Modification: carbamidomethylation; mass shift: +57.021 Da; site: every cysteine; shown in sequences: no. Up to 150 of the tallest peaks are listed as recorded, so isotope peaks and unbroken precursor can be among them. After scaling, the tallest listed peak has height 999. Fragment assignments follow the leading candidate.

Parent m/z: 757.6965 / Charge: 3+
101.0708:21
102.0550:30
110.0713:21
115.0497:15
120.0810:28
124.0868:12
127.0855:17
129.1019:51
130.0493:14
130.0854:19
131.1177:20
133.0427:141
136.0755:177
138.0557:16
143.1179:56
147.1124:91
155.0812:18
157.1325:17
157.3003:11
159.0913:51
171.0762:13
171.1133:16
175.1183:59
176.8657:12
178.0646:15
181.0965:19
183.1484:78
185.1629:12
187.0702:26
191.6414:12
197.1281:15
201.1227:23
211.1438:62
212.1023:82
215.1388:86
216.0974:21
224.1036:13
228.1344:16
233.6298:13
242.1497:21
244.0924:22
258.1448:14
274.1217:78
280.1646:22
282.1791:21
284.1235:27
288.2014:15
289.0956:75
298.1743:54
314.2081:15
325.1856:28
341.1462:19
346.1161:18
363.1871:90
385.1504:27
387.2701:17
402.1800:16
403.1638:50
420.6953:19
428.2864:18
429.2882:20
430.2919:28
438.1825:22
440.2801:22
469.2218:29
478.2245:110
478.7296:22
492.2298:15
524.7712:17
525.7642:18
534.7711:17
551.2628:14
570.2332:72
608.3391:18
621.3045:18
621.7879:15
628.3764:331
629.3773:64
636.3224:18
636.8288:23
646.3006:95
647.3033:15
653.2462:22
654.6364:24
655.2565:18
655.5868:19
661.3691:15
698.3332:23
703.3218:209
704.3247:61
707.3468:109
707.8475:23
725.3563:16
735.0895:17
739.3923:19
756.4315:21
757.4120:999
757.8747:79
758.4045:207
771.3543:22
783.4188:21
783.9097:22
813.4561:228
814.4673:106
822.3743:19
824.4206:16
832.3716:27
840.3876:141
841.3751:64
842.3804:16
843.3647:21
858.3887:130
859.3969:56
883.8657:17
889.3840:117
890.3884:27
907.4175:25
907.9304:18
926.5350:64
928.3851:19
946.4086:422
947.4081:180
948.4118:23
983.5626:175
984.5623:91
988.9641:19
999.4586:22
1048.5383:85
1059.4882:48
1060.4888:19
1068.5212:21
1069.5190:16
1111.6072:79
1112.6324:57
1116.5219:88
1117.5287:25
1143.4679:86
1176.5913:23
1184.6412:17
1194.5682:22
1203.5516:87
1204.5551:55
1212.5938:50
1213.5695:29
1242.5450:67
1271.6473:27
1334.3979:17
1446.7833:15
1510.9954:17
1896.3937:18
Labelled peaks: 147.1124 y(1) | 363.1871 y(3) | 492.2298 y(4) | 646.3006 y(6) | 703.3218 y(7) | 832.3716 y(8) | 889.3840 y(9) | 946.4086 y(10) | 1059.4882 y(11) | 1116.5219 y(12) | 1203.5516 y(13) | 707.3468 y(15)++ | 212.1023 b(2) | 325.1856 b(3) | 771.3543 b(9) | 858.3887 b(10) | 1068.5212 b(12) | 1212.5938 b(14) | 129.1019 y(1)-H2O | 130.0854 y(1)-NH3 | 258.1448 y(2)-H2O | 928.3851 y(10)-H2O | 698.3332 y(15)-H2O++ | 840.3876 b(10)-H2O | 841.3751 b(10)-NH3 | 1194.5682 b(14)-H2O | 216.0974 internal-SAG | 228.1344 internal-GLG | 244.0924 internal-GGE | 280.1646 internal-SPL-H2O | 284.1235 internal-EGP | 298.1743 internal-SPL | 341.1462 internal-GEGP | 102.0550 E immonium | 647.3033 y(6) 13C | 704.3247 y(7) 13C | 707.8475 y(15)++ 13C | 842.3804 b(10)-NH3 13C | 859.3969 b(10) 13C | 890.3884 y(9) 13C | 947.4081 y(10) 13C | 948.4118 y(10) 13C2 | 1060.4888 y(11) 13C | 1069.5190 b(12) 13C | 1117.5287 y(12) 13C | 1204.5551 y(13) 13C
First choice: PNLSGSSAGSPLSGLGGEGPGESEK
Assignment confidence: 99%
Monoisotopic mass: 2270.0662 Da
Cleavages seen: 15 of 24
Source protein: EMILIN-1 (EMILIN1, Q9Y6C2)
Position in protein: 153-177
Order taken from the database: P1-N2, S4-G9, P11-L12, P20-G21, S23-E24

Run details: Species of origin: Homo sapiens. Digested with trypsin. Peptide fragmentation: HCD.